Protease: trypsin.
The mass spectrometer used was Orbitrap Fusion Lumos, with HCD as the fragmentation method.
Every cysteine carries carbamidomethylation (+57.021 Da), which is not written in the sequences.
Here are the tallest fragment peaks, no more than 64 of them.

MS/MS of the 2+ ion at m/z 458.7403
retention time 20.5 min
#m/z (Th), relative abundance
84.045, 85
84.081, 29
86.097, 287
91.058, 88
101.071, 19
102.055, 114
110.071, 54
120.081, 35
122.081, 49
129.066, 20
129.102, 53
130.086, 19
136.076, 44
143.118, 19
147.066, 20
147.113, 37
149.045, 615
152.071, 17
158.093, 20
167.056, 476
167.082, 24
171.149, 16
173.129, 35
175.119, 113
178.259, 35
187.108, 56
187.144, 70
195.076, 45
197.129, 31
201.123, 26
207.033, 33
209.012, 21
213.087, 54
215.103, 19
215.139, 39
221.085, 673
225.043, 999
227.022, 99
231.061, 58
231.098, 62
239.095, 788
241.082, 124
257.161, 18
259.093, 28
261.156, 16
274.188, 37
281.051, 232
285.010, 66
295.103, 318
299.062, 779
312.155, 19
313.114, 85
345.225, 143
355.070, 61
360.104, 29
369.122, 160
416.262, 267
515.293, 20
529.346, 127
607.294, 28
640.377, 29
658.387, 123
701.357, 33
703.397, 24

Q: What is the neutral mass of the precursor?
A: Take the m/z, subtract 1.00728, multiply what remains by 2, and you get 915.466 Da.

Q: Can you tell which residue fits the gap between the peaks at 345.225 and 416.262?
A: The separation is 71.037, consistent with alanine (A) at residue mass 71.037.

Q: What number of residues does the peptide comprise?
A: Number of residues: 8.

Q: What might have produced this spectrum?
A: EEELAAVR, 99%

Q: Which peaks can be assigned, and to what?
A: 84.045 -> imm(E-H2O) | 86.097 -> imm(L/I) | 102.055 -> a1 | 158.093 -> y1-NH3 | 175.119 -> y1 | 231.098 -> a2 | 241.082 -> b2-H2O | 257.161 -> y2-NH3 | 259.093 -> b2 | 274.188 -> y2 | 345.225 -> y3 | 416.262 -> y4 | 529.346 -> y5 | 640.377 -> y6-H2O | 658.387 -> y6

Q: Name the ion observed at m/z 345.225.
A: m/z 345.225 corresponds to y3, i.e. the last 3 residues (AVR), charge 1+.

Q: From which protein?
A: Multiple myeloma tumor-associated protein 2 (MMTAG2, Q9BU76), residues 64 to 71.